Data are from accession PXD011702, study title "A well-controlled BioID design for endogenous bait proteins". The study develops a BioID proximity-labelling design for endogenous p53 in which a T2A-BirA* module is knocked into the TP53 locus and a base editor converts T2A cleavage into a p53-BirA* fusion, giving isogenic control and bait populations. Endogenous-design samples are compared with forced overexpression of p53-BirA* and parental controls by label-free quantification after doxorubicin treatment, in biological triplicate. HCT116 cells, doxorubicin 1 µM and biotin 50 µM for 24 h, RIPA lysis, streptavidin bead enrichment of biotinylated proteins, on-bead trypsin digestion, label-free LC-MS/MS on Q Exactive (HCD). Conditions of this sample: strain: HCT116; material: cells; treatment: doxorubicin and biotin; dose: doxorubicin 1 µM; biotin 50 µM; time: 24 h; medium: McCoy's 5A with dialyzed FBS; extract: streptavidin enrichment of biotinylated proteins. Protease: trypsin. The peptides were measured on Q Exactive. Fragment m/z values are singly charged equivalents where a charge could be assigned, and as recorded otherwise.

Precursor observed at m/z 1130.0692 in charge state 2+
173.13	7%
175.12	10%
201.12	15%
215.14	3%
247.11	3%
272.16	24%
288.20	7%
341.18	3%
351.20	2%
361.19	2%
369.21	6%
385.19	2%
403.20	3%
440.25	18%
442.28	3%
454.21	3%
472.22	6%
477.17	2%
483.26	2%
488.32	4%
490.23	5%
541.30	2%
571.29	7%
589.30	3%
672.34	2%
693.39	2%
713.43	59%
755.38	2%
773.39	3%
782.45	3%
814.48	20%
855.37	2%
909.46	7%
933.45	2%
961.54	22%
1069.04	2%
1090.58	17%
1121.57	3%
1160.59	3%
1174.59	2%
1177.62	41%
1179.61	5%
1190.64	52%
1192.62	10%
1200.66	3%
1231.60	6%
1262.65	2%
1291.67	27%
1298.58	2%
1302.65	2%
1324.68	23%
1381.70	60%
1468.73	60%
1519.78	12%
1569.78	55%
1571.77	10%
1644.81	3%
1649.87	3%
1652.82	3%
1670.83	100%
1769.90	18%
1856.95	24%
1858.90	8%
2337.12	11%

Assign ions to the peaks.
| m/z | ion |
|---|---|
| 1670.83 | y15 |
| 1381.70 | y12 |
| 1468.73 | y13 |
| 713.43 | y6 |
| 1569.78 | y14 |
| 1177.62 | y10 |
| 272.16 | b3 |
| 1324.68 | y11 |
| 961.54 | y8 |
| 814.48 | y7 |
| 1769.90 | y16 |
| 1090.58 | y9 |
| 201.12 | b2 |
| 175.12 | y1 |
| 288.20 | y2 |
| 173.13 | a2 |
| 571.29 | b6-H2O |
| 472.22 | b5-H2O |
| 490.23 | b5 |
| 488.32 | y4 |
| 1160.59 | y10-NH3 |
| 403.20 | b4 |
| 589.30 | b6 |
| 1652.82 | y15-H2O |
| 1298.58 | b13 |
| 672.34 | b7-H2O |
| 385.19 | b4-H2O |

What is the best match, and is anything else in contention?
SLAMSVTTSGFSEFTPQSILR (prob. 99%)

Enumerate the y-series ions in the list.
y1, y2, y4, y6, y7, y8, y9, y10, y11, y12, y13, y14, y15 and y16.

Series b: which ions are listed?
b2, b3, b4, b5, b6 and b13.

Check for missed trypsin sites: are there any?
There are none.

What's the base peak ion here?
The peak at m/z 1670.83 is y15: the last 15 residues (TTSGFSEFTPQSILR), charge 1+.